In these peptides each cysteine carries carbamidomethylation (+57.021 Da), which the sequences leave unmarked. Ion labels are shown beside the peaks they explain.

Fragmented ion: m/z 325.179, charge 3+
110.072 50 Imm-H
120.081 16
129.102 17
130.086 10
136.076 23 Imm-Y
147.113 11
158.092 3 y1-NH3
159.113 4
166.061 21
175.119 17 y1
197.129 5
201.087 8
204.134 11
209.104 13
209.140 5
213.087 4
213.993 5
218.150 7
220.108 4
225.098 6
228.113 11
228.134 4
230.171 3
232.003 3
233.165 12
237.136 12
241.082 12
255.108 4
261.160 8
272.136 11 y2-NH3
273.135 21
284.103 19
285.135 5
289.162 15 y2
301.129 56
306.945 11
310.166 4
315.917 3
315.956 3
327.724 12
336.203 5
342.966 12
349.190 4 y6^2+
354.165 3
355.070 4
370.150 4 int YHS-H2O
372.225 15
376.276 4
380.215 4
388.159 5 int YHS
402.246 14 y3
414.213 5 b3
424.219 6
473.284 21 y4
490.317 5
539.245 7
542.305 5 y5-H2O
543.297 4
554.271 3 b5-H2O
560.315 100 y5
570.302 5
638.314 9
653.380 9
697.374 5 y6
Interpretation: LYHSALNR
Est. probability: 0.99
Not ruled out: -
PTMs: none | Molecular formula: C43H68N14O12 | Calculated mass: 972.5141 Da | Matched intensity: 39% | Protein: Cilia- and flagella-associated protein 97 (CFAP97, Q9P2B7) | Location: 421-428 | Observed mass: 972.515 Da

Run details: The material is from Homo sapiens. Sample conditions: strain: HEK293T; material: cells; method: Q Exactive, data-dependent MS/MS. The protease used was trypsin. Fragmentation: HCD.